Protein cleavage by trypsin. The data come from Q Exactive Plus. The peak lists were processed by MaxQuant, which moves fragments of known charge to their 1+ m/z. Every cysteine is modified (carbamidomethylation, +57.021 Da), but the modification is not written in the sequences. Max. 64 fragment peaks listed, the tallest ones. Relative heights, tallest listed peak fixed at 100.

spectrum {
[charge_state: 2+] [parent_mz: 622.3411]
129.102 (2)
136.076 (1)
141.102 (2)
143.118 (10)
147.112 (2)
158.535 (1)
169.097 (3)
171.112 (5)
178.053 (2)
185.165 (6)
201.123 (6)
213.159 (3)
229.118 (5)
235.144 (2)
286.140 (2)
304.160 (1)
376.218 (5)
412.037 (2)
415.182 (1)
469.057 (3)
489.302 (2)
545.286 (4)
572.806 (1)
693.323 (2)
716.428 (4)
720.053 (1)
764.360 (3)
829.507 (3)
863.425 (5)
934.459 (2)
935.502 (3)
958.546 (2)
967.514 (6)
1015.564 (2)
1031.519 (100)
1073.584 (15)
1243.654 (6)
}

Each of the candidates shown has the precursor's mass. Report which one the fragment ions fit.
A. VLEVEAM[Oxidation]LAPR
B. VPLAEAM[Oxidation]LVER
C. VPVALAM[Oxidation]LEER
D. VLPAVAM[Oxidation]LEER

D, sequence VLPAVAM[Oxidation]LEER. The counts of b and y ions that match are 3 for A, 4 for B, 4 for C and 8 for D.

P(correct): 0.99
Marked peaks: 141.102 (PA-28 internal); 143.118 (AV-28 internal); 169.097 (PA internal); 171.112 (AV internal); 185.165 (a2); 213.159 (b2); 304.160 (y2); 572.806 (y10^2+); 693.323 (y5); 764.360 (y6); 863.425 (y7); 934.459 (y8); 967.514 (y9-64); 1031.519 (y9)